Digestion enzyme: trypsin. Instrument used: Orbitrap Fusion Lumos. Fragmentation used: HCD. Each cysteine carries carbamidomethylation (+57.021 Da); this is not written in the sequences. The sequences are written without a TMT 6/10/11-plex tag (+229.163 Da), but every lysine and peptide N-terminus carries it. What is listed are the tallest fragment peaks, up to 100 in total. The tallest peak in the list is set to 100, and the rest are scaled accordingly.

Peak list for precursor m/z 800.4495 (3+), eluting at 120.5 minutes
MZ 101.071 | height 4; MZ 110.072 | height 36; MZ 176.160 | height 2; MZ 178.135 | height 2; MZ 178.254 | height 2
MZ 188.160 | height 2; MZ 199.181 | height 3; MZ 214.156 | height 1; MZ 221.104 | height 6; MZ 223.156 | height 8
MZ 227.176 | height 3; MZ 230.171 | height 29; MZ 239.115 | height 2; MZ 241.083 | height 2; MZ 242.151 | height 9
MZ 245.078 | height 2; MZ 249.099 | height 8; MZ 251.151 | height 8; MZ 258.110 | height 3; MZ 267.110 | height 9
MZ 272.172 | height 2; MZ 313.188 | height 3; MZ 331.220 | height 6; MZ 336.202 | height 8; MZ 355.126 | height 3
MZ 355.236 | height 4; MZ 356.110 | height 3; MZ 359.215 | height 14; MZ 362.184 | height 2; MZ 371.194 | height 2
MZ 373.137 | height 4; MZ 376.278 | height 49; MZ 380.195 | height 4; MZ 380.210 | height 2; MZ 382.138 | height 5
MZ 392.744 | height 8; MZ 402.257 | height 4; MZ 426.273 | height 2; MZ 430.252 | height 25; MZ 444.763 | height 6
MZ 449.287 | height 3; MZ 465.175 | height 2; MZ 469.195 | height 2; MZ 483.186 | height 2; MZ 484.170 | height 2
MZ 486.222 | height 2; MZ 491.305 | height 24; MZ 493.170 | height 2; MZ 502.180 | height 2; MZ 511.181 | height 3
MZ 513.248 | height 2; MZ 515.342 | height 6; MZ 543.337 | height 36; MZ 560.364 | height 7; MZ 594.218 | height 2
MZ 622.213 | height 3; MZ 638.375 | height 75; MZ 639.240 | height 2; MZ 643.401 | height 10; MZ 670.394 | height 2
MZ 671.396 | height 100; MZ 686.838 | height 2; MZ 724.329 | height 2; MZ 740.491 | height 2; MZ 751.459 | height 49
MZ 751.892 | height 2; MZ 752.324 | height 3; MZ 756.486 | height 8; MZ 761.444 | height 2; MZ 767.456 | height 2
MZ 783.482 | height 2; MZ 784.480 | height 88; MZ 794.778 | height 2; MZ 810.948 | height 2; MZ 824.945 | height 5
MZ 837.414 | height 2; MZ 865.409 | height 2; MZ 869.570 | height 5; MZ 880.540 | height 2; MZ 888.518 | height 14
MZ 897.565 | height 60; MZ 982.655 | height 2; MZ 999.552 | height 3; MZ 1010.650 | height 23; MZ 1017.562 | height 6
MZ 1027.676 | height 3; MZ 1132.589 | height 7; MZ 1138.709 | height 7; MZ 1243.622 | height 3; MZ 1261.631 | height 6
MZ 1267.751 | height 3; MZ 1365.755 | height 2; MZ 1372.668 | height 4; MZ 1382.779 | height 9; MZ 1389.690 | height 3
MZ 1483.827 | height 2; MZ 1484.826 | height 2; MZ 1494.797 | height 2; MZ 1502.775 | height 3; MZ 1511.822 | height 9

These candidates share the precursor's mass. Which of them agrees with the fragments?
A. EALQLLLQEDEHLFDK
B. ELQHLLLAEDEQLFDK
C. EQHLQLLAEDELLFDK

Answer: A, EALQLLLQEDEHLFDK.

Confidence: 99%
Ions assigned:
  671.40 b4+
  784.48 b5+
  638.38 y3+
  897.57 b6+
  751.46 y4+
  376.28 y1+
  110.07 imm(H)
  543.34 b3+
  230.17 cleaved tag
  430.25 b2+
  491.31 y2+
  1010.65 b7+
  359.22 b1+
  888.52 y5+
  643.40 a4+
  267.11 EH internal
  242.15 LQ internal
  1511.82 b11+
  1382.78 b10+
  223.16 HL-CO internal
  249.10 EH-H2O internal
  756.49 a5+
  251.15 HL internal
  1132.59 y7+
  1138.71 b8+
  1017.56 y6+
  1261.63 y8+
  515.34 a3+
  444.76 y5++
  331.22 a1+
  382.14 DEH internal
  869.57 a6+
  824.95 b12++
  101.07 imm(Q)
  402.26 a2+
  355.24 LQL internal
  1372.67 y9-NH3+
  373.14 QED internal
  380.20 EHL internal
  1267.75 b9+
  999.55 y6-H2O+
  1389.69 y9+
  1502.78 y10+
  355.13 QED-H2O internal
  199.18 LL-CO internal
  227.18 LL internal
  258.11 QE internal
  313.19 ALQ internal
  1243.62 y8-H2O+
  511.18 EDEH internal
  486.22 LQED internal
  245.08 ED internal
  880.54 b6-NH3+
  362.18 EHL-H2O internal
  686.84 y9-NH3++
  426.27 ALQL internal
  513.25 HLFD internal
  1365.76 b10-NH3+
  1494.80 b11-NH3+
  982.66 a7+
  502.18 QEDE internal
  767.46 b5-NH3+
  1484.83 a11+ isotope
  794.78 prec-NH3+++
  371.19 LQE internal
  239.12 EH-CO internal
  1483.83 a11+
  751.89 y10++
  214.16 LQ-CO internal